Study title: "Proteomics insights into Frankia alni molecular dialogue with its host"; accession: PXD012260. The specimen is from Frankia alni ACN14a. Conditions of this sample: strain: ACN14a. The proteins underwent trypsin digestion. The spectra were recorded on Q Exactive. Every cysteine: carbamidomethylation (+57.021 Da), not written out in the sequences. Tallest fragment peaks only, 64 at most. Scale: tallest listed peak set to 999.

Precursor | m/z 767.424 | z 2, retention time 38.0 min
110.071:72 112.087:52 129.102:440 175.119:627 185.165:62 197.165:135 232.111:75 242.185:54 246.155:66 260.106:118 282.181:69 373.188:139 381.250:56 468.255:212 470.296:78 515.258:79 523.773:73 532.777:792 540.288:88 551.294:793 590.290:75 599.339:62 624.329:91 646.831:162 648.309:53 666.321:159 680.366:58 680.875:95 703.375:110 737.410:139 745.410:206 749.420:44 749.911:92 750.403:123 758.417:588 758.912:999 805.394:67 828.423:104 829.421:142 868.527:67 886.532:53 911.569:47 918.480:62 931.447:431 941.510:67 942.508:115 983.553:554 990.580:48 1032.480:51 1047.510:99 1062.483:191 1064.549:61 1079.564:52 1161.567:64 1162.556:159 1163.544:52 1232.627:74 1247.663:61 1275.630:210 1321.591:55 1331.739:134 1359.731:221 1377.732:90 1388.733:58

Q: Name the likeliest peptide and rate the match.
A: KILDEIRDGTFAR
Confidence in the match: firm

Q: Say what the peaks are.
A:
immonium R-NH3: 112.087
y1: 175.119
b2: 242.185
y2: 246.155
y8(2+): 468.255
b4: 470.296
y9-H2O(2+): 523.773
y9(2+): 532.777
y5: 551.294
y10(2+): 590.290
b5: 599.339
y11(2+): 646.831
y6-H2O: 648.309
y6: 666.321
b12(2+): 680.366
y12(2+): 703.375
parent-H2O(2+): 758.417
parent-NH3(2+): 758.912
y7-NH3: 805.394
b7: 868.527
y8-NH3: 918.480
b8: 983.553
y9-NH3: 1047.510
y9: 1064.549
y10-H2O: 1161.567
y10-NH3: 1162.556
y11-NH3: 1275.630
a12: 1331.739
b12: 1359.731